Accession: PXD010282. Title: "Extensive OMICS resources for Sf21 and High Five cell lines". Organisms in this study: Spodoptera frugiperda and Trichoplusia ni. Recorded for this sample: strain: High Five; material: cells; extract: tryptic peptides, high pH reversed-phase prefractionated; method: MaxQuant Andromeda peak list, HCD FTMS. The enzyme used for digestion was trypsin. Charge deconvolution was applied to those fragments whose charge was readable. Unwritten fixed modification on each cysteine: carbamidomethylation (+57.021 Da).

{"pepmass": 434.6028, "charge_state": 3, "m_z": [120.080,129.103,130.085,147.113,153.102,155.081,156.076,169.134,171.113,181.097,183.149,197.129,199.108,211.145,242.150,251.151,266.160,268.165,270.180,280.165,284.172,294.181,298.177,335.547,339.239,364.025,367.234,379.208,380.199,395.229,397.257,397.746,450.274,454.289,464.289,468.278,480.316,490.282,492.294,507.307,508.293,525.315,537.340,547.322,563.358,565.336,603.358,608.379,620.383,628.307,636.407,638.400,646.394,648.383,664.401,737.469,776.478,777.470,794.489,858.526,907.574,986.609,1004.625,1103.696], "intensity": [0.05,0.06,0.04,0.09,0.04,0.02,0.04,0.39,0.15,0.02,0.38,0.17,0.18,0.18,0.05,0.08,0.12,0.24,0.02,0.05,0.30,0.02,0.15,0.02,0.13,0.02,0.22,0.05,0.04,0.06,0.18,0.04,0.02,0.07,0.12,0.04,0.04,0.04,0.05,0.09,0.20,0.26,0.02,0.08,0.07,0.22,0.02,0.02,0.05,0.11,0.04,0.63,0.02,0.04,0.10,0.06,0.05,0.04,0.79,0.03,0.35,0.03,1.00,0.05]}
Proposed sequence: TPVPLGVIQLHK (prob. 0.98)
Mass error: -0.1 ppm; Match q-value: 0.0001; Protein match: FAST kinase domain-containing protein 4 (LOC113493386, A0A7E5VFX6); Residues: 498-509; Measured neutral mass: 1300.787 Da; Stretches of unproven order: T1-P2
Matched peaks: 147.113 -> y1 | 284.172 -> y2 | 397.257 -> y3 | 525.315 -> y4 | 638.400 -> y5 | 737.469 -> y6 | 794.489 -> y7 | 397.746 -> y7^2 | 907.574 -> y8 | 454.289 -> y8^2 | 1004.625 -> y9 | 335.547 -> y9^3 | 1103.696 -> y10 | 199.108 -> b2 | 298.177 -> b3 | 395.229 -> b4 | 565.336 -> b6 | 664.401 -> b7 | 129.103 -> y1-H2O | 130.085 -> y1-NH3 | 266.160 -> y2-H2O | 507.307 -> y4-H2O | 508.293 -> y4-NH3 | 777.470 -> y7-NH3 | 181.097 -> b2-H2O | 280.165 -> b3-H2O | 547.322 -> b6-H2O | 646.394 -> b7-H2O | 171.113 -> a2 | 270.180 -> a3 | 367.234 -> a4 | 537.340 -> a6 | 636.407 -> a7 | 169.134 -> internal PV-CO | 183.149 -> internal PL-CO | 197.129 -> internal PV | 211.145 -> internal PL | 242.150 -> internal IQ | 251.151 -> internal LH | 268.165 -> internal PLG | 294.181 -> internal PVP | 379.208 -> internal QLH | 464.289 -> internal PVPLG | 480.316 -> internal PLGVI | 492.294 -> internal IQLH | 563.358 -> internal PVPLGV | 608.379 -> internal PLGVIQ